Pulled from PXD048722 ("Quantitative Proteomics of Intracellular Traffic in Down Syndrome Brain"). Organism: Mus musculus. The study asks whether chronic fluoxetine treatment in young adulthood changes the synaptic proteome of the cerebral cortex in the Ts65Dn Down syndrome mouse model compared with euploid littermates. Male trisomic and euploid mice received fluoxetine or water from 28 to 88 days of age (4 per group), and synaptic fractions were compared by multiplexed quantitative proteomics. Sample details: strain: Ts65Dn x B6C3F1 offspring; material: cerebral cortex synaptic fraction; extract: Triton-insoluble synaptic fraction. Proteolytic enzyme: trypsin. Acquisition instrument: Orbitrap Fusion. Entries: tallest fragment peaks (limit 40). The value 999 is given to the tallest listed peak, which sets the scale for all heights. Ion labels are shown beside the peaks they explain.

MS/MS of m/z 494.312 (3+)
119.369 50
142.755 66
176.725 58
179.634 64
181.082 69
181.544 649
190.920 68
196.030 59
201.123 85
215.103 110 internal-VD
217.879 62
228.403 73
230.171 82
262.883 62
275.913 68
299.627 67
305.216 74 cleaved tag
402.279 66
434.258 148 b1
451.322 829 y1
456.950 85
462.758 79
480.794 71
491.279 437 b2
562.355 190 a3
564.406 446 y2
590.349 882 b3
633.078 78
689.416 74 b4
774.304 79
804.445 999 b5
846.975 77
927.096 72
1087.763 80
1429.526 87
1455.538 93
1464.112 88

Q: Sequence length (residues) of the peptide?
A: The peptide is 8 residues long.

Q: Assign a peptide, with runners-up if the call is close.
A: [+304.2071]-EGVVDILK[+304.2071], 99%

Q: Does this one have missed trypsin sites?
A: No missed cleavages.

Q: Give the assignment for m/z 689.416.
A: The peak at m/z 689.416 is b4: the first 4 residues (EGVV), charge 1+.